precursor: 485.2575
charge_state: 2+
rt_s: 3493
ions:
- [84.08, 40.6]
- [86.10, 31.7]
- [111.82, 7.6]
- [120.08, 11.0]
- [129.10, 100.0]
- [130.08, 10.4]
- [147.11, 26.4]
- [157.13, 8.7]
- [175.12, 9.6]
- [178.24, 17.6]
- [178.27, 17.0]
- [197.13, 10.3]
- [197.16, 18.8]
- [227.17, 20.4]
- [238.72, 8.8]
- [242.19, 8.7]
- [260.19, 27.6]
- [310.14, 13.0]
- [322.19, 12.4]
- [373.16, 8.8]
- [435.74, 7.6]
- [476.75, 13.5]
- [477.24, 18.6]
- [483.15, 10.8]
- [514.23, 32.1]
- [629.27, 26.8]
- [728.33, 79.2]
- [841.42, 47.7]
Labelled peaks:
mz,ion
147.11,y1 +K
310.14,y2 +M(diox)
514.23,y4 +GF
629.27,y5 +D
728.33,y6 +V
841.42,y7 +I
242.19,b2 +KI
129.10,y1-H2O
130.08,y1-NH3
476.75,p-NH3 2+
483.15,internal DGFM(diox)
84.08,K-NH3 immonium
86.10,L/I immonium
120.08,F immonium
Top hit: KIVDGFM(diox)K
Estimated confidence: 90%
Lower-ranked matches: none found
Elemental formula: C43H72N10O13S
Calculated monoisotopic mass: 968.5001 Da
Precursor error: +0.4 ppm
Share of listed intensity explained: 70%
Backbone bonds with an ion: 6 of 7
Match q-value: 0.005
Order taken from the database: G5-F6

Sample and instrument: Enzyme used for proteolysis: trypsin. The data were collected using HCD fragmentation.